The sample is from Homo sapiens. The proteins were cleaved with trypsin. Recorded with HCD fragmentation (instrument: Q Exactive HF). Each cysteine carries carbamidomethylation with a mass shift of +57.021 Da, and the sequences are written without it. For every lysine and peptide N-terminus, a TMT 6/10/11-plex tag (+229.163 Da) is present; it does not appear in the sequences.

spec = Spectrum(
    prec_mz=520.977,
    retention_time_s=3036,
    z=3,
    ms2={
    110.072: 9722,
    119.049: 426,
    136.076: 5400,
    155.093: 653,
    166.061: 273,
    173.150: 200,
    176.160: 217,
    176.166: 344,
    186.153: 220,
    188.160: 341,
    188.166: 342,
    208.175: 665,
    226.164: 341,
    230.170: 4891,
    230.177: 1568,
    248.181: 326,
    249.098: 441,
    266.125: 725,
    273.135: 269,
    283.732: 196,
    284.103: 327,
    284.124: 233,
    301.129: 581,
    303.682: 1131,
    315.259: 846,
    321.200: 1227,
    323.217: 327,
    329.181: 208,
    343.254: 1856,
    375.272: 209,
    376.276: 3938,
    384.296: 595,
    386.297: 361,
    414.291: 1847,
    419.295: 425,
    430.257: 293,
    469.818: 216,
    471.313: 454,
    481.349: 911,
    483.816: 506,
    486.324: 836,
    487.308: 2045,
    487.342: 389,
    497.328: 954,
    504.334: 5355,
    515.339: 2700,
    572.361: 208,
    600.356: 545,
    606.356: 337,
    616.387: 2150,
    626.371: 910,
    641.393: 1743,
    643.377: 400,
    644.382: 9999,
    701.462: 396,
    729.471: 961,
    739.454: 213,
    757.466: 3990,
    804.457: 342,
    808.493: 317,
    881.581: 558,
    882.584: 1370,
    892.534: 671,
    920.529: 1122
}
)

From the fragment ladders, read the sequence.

Charge 3+ and m/z 520.977 put the neutral mass of the precursor at 1559.909 Da.

Take water plus a proton (19.018) as the start and read the y series from the C-terminus:
y1 376.276: +357.258 = K(+229.16)
y2 504.334: +128.058 = Q
y3 641.393: +137.059 = H
y4 804.457: +163.064 = Y
What is left from the last y ion to MH+: 756.46 = a gap (residues unknown)

b ladder, read from the N-terminal end, beginning with a proton (1.007):
b1 343.254: +342.247 = L/I with the terminal +229.16
b2 414.291: +71.037 = A
b3 515.339: +101.048 = T
b4 644.382: +129.043 = E
b5 757.466: +113.084 = L/I
b6 920.529: +163.063 = Y
Step from the last b ion to MH+ less water: 622.38 = a gap (residues unknown)

Matched peptide: LATELYHQK. Calculated mass: 1559.908 Da. These steps cannot tell L from I.

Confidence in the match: 0.99
Ions assigned: 376.276 (y1) | 504.334 (y2) | 641.393 (y3) | 321.200 (y3^2) | 804.457 (y4) | 343.254 (b1) | 414.291 (b2) | 515.339 (b3) | 644.382 (b4) | 757.466 (b5) | 920.529 (b6) | 486.324 (y2-H2O) | 487.308 (y2-NH3) | 497.328 (b3-H2O) | 626.371 (b4-H2O) | 739.454 (b5-H2O) | 315.259 (a1) | 386.297 (a2) | 487.342 (a3) | 616.387 (a4) | 729.471 (a5) | 892.534 (a6) | 266.125 (int. HQ) | 273.135 (int. YH-CO) | 301.129 (int. YH) | 110.072 (immonium H) | 136.076 (immonium Y) | 230.170 (cleaved tag)